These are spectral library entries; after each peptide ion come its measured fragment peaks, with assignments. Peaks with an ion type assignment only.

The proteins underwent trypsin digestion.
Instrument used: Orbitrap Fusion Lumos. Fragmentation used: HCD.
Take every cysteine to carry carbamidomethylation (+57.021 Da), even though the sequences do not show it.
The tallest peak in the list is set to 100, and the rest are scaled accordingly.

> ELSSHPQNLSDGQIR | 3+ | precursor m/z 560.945
175.12, 7 <y1>
215.14, 29 <a2>
225.12, 6 <b2-H2O>
288.20, 5 <y2>
294.12, 6 <int. SSH-H2O>
312.13, 12 <int. SSH>
340.16, 8 <int. PQN>
438.20, 6 <b8-H2O²⁺>
473.28, 54 <y4>
536.24, 22 <b5-H2O>
564.29, 8 <y10²⁺>
588.31, 49 <y5>
623.81, 5 <y11-H2O²⁺>
632.82, 7 <y11²⁺>
657.33, 6 <y6-H2O>
675.34, 100 <y6>
719.85, 19 <y13²⁺>
761.35, 22 <b7-H2O>
788.42, 10 <y7>
875.39, 54 <b8-H2O>
893.40, 5 <b8>
902.46, 10 <y8>
988.48, 6 <b9-H2O>
1110.55, 5 <y10-NH3>
1127.57, 35 <y10>
Match confidence: almost certain

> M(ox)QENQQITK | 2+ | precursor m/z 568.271
129.10, 60 <y1-H2O>
130.09, 35 <y1-NH3>
147.11, 59 <y1>
212.10, 20 <b2-CH4SO>
230.15, 20 <y2-H2O>
248.16, 93 <y2>
259.07, 19 <b2-NH3>
276.10, 41 <b2>
361.24, 24 <y3>
405.14, 19 <b3>
489.30, 21 <y4>
536.27, 54 <prec-CH4SO²⁺>
559.75, 27 <prec-NH3²⁺>
600.33, 16 <y5-NH3>
731.40, 73 <y6>
842.43, 19 <y7-H2O>
843.42, 18 <y7-NH3>
860.44, 100 <y7>
971.48, 39 <y8-NH3>
988.51, 19 <y8>
Match confidence: almost certain